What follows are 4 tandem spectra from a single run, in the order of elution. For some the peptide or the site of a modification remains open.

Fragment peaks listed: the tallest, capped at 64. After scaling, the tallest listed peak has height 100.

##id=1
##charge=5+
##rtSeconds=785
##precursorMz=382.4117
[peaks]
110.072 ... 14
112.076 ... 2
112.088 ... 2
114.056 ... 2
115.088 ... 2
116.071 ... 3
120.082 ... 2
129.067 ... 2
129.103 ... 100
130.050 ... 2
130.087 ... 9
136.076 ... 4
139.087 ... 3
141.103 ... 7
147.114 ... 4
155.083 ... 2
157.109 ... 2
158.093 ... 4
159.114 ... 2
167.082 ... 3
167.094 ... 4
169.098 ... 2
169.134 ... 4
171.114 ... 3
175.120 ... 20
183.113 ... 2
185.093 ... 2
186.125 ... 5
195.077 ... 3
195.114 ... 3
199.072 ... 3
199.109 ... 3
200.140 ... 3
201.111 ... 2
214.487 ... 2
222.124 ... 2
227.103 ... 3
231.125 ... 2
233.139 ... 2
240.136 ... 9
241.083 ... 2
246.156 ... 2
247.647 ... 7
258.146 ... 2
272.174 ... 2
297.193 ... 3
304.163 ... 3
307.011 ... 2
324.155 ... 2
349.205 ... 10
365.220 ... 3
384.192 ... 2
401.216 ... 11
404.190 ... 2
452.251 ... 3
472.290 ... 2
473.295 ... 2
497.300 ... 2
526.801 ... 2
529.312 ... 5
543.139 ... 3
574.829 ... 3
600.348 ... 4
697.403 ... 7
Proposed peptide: AKESSEKPPEKPAKPER 0.99
Modified residues: none
Theoretical neutral mass: 1907.0112 Da
Taxon: Homo sapiens
Residues the ladder does not order: A1-K2, E3-K7, P8-K11
Peak annotations:
m/z 112.088: Imm-R-NH3
m/z 157.109: y1-H2O
m/z 158.093: y1-NH3
m/z 175.120: y1
m/z 183.113: b2-NH3
m/z 200.140: b2
m/z 201.111: y3++
m/z 233.139: y6+++
m/z 297.193: internal-KPA
m/z 304.163: y2
m/z 324.155: internal-PPE
m/z 349.205: y6++
m/z 384.192: y3-NH3
m/z 401.216: y3
m/z 452.251: internal-EKPP
m/z 529.312: y4
m/z 574.829: y10++
m/z 600.348: y5
m/z 697.403: y6

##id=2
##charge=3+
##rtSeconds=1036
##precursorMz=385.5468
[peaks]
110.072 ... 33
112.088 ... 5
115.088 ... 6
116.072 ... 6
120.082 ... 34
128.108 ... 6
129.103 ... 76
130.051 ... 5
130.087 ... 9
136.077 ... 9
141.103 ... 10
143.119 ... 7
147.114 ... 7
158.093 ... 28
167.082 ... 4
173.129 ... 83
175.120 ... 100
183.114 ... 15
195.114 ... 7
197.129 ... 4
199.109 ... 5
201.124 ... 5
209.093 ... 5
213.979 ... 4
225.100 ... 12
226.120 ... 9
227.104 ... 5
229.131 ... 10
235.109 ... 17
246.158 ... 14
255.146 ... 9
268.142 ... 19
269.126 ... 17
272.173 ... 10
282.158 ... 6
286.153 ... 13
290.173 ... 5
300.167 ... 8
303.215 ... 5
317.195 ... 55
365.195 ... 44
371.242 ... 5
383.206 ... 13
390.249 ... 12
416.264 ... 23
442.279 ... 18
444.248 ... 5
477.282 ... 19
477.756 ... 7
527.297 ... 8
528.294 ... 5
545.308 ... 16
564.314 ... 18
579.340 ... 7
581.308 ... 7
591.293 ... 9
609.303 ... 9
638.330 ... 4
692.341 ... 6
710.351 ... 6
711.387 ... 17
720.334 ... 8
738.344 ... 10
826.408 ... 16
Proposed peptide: SLKDFSSSKR 0.99
Modified residues: none
Theoretical neutral mass: 1153.6091 Da
Taxon: Homo sapiens
Residues the ladder does not order: S1-L2
Peak annotations:
m/z 112.088: Imm-R-NH3
m/z 120.082: Imm-F
m/z 158.093: y1-NH3
m/z 173.129: a2
m/z 175.120: y1
m/z 183.114: b2-H2O
m/z 201.124: b2
m/z 303.215: y2
m/z 390.249: y3
m/z 444.248: b4
m/z 477.282: y4
m/z 477.756: y8++
m/z 564.314: y5
m/z 711.387: y6
m/z 826.408: y7
Probably co-isolated: ERPPEEVAAR [z=3] - y2 246.158, b2 286.153, y3 317.195, b3 383.206, y4 416.264, y5 545.308, b5 609.303, b6 738.344

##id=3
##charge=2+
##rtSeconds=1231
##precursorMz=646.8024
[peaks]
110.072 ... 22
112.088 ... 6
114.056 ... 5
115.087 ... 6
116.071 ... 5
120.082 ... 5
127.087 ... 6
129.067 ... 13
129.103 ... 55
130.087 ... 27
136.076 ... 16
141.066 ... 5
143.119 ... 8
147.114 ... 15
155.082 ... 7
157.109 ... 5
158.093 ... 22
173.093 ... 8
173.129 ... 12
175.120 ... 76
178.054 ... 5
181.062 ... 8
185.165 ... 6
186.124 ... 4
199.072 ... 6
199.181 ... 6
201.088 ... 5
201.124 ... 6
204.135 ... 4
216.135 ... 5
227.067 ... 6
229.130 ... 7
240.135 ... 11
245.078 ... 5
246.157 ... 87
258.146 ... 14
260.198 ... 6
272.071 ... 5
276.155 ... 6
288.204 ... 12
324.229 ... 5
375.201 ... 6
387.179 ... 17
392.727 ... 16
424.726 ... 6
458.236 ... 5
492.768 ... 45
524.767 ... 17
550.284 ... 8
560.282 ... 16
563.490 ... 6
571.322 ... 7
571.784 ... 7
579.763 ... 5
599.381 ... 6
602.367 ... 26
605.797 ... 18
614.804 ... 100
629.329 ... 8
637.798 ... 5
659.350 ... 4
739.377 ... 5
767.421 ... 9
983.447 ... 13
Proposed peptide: EDAEGRLM(+15.99)EAR 0.99
Modified residues: oxidation on M8
Theoretical neutral mass: 1291.5827 Da
Taxon: Homo sapiens
Residues the ladder does not order: E1-D2, A3-E4, G5-M8
Peak annotations:
m/z 112.088: Imm-R-NH3
m/z 157.109: y1-H2O
m/z 158.093: y1-NH3
m/z 175.120: y1
m/z 227.067: b2-H2O
m/z 229.130: y2-NH3
m/z 245.078: b2
m/z 246.157: y2
m/z 375.201: y3
m/z 392.727: y7-CH4SO++
m/z 424.726: y7++
m/z 458.236: y4-CH4SO
m/z 492.768: y9-CH4SO++
m/z 524.767: y9++
m/z 571.322: y5-CH4SO
m/z 614.804: parent-CH4SO++
m/z 637.798: parent-H2O++
m/z 983.447: b9-CH4SO

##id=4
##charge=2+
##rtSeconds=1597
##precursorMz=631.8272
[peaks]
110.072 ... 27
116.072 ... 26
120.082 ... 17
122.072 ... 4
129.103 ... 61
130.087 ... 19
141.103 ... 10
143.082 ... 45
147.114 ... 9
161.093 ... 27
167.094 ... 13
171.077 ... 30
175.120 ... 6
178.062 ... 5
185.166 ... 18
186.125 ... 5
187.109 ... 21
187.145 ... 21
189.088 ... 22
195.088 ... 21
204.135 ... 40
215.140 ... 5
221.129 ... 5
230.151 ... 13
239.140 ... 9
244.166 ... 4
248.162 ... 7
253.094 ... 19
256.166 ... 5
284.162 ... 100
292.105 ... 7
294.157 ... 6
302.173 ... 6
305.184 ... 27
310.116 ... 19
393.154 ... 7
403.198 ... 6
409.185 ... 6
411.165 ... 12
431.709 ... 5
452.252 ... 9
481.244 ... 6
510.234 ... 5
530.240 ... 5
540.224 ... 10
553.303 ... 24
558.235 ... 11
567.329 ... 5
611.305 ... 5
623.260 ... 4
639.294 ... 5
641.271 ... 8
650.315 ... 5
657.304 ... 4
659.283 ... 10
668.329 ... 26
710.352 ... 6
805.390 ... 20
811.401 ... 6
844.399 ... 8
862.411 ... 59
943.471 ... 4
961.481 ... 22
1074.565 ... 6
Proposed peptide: not identified

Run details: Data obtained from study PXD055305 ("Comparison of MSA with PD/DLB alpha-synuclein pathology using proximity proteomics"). In terms of species, the sample is from Homo sapiens. The study compares alpha-synuclein interactomes in post-mortem brain from multiple system atrophy and Parkinson's disease/dementia with Lewy bodies. It uses in-situ proximity labelling (biotinylation by antibody recognition, BAR) with antibodies against phosphorylated serine 129 alpha-synuclein (aggregates) or total alpha-synuclein, plus an antibody-omission control, on pooled forebrain (caudate/putamen) and midbrain sections. Conditions of this sample: material: post-mortem brain sections (striatum and midbrain, pooled); extract: streptavidin bead capture of BAR-biotinylated proteins. The digest was prepared with trypsin. Spectra were acquired by HCD fragmentation; the instrument was Orbitrap Fusion.